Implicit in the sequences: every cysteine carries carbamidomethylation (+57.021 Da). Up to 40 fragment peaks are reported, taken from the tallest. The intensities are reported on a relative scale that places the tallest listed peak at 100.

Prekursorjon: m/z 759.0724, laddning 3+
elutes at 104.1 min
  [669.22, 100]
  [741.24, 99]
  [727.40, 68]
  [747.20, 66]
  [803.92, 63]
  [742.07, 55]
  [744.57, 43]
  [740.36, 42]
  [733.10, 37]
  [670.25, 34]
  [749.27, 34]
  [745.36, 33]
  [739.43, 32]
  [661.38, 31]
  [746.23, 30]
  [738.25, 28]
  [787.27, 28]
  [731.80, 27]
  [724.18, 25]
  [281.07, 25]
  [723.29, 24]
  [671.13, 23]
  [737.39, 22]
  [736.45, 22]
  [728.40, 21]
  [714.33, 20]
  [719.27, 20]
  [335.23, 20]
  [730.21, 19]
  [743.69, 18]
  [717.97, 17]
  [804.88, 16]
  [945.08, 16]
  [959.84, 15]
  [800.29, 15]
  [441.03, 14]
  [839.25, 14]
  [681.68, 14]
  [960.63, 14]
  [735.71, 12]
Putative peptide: no reliable match

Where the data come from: The digest was prepared with trypsin. Fragmentation | CID. MS2 resolution: low (0.5 m/z tolerance).